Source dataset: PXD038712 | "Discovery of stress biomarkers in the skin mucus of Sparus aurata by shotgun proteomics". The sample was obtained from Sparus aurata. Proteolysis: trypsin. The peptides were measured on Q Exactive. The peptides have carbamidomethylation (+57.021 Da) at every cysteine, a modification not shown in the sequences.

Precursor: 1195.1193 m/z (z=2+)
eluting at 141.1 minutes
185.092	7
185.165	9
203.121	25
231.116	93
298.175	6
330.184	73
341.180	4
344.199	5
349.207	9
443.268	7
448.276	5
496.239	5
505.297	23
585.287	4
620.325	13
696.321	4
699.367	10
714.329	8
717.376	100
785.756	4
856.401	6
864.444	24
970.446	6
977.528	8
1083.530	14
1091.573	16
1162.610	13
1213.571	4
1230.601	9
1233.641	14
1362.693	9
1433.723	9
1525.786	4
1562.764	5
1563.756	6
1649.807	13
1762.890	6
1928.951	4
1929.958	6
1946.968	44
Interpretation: VMVIPSLSEAEAANLFPN[+0.9840]GVTTK - near certain, 99%
Chemical formula: C106H173N25O35S
Error: -0.3 ppm
Share of listed intensity explained: 88%
Backbone bonds with an ion: 18 of 22
Source protein: Peroxiredoxin-6 (prdx6, A0A671V7L5)
Protein positions: 185-207
Protein's organism: Sparus aurata
Precursor neutral mass: 2388.224 Da
Peaks accounted for: 717.376: y7; 231.116: b2; 330.184: b3; 1946.968: y19; 203.121: a2; 864.444: y8; 505.297: y5; 1091.573: y10; 1233.641: y12; 620.325: y6; 1162.610: y11; 1649.807: y16; 699.367: y7-H2O; 349.207: y3; 1362.693: y13; 1433.723: y14; 977.528: y9; 185.092: int(PS); 443.268: b4; 298.175: int(IPS); 1929.958: y19-H2O 13C; 1762.890: y17; 1563.756: y15 13C; 448.276: y4; 344.199: int(MVI); 1562.764: y15; 1928.951: y19-H2O; 585.287: int(PSLSEA); 1525.786: b15